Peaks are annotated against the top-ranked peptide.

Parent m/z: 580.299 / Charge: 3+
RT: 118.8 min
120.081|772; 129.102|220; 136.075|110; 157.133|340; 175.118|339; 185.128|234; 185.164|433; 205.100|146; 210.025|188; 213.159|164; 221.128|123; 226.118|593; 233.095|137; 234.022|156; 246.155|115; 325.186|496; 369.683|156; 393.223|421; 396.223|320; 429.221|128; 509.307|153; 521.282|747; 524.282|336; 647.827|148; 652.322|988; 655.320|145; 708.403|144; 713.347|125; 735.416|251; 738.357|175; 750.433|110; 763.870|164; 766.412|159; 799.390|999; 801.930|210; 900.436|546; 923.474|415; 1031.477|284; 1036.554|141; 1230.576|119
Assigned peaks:
- y1, 175.118
- y6, 735.416
- y8, 923.474
- y9, 1036.554
- y11 2+, 647.827
- y12 2+, 713.347
- y13 2+, 763.870
- b2, 213.159
- a2, 185.164
- imm(F), 120.081
First choice: VLTMEELGMGEVFKR
Probability: 95%
Lower-ranked matches: none found
Modified residues: none | Theoretical neutral mass: 1737.8794 Da | Intensity explained: 25% | Bond coverage: 7 of 14 | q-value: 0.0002 | Protein match: Type IV pilus retractation ATPase PilT (pilT, P24559) | Measured neutral mass: 1737.875 Da | Stretches of unproven order: V1-L2, G8-M9, G10-K14
Likely co-fragmented peptide: LAPQVAQMTFMQFAR, 3+, precursor 580.30. Ions: b2 185.128, y2 246.155, y3 393.223, b5 509.307, y4 521.282, y5 652.322, b7 708.403, y6 799.390, y7 900.436, y8 1031.477, y10 1230.576

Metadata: In terms of species, the sample is from Pseudomonas aeruginosa PAO1. Digestion was done with trypsin. Data acquired on Q Exactive.